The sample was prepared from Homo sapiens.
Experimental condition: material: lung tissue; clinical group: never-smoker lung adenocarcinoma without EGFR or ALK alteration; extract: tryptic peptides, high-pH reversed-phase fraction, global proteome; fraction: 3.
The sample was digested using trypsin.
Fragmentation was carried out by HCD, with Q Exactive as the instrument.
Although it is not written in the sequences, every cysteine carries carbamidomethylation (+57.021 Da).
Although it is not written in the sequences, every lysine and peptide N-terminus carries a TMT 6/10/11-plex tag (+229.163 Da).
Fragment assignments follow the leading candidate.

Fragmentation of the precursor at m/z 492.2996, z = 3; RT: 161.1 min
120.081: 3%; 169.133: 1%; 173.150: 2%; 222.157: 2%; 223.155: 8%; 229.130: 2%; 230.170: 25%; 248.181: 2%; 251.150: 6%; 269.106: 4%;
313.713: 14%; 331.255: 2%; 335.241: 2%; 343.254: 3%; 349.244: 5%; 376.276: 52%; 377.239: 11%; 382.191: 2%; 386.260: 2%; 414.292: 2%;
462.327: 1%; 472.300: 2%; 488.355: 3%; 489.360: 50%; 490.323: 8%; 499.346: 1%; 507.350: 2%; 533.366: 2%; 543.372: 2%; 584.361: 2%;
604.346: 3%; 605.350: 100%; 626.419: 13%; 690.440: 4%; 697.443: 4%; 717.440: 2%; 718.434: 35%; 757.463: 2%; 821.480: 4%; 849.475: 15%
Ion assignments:
120.081 F immonium
223.155 HL-CO internal
230.170 intact tag
251.150 HL internal
269.106 MH internal
313.713 y3++
349.244 a1
376.276 y1
377.239 b1
382.191 LMH internal
462.327 a2
489.360 y2
490.323 b2
605.350 b3
626.419 y3
690.440 a4
718.434 b4
757.463 y4
821.480 a5
849.475 b5
Suggested sequence: FLDLMHLK (prob. 0.99)
Modified residues: only the fixed ones; Formula: C64[13C]8H117N13[15N]2O15S; Bond coverage: 7 of 7; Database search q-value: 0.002; From protein: X-ray repair cross-complementing protein 6 (XRCC6, P12956); Protein positions: 199-206; Protein's organism: Homo sapiens; Measured neutral mass: 1473.877 Da; Order not shown by the fragments: none